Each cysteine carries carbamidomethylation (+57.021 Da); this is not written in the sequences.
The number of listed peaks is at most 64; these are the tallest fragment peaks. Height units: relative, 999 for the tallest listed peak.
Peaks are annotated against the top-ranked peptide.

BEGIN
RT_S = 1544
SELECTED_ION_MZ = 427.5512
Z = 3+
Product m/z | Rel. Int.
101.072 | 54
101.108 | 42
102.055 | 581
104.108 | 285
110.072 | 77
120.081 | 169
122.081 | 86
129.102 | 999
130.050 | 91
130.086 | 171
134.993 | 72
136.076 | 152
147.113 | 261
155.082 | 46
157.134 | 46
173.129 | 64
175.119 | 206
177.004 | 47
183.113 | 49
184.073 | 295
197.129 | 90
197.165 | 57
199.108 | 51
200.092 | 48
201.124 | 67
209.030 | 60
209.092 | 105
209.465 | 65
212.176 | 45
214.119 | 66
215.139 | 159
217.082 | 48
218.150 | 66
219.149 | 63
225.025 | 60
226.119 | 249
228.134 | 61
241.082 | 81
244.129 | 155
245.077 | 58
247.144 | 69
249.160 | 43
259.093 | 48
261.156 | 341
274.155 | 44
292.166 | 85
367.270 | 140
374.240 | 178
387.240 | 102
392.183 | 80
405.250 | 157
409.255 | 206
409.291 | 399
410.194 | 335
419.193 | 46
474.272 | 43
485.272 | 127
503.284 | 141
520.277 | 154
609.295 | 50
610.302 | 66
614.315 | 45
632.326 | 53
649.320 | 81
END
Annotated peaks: 147.113: y1; 261.156: y2; 374.240: y3; 503.284: y4; 632.326: y5; 292.166: b2; 405.250: b3; 520.277: b4; 649.320: b5; 129.102: y1-H2O; 130.086: y1-NH3; 244.129: y2-NH3; 485.272: y4-H2O; 614.315: y5-H2O; 274.155: b2-H2O; 387.240: b3-H2O; 101.108: a1; 392.183: internal YID; 102.055: imm. E; 136.076: imm. Y
Suggested sequence: KYIDEEELNK - 99%
Theoretical neutral mass: 1279.6296 Da
Mass error: +1.7 ppm
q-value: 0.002
Precursor neutral mass: 1279.632 Da
Peptide ends: one end was not made by the enzyme
Order not fixed by the main ion series: K1-Y2

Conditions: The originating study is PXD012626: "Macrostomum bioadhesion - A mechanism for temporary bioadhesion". Derived from Macrostomum lignano. The study identifies the proteins behind temporary adhesion in the flatworm Macrostomum lignano. Adhesive footprints from intact and tail-amputated worms, deglycosylated tail tissue, and lectin PNA pull-downs with blocked-lectin controls were analysed by LC-MS/MS after digestion with different proteases. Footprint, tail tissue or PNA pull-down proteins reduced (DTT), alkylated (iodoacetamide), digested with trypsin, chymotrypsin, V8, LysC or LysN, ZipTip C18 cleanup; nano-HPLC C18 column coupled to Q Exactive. The sample: strain: DV1. Protease for the digest: trypsin. Instrument used: Q Exactive. Fragmentation used: HCD.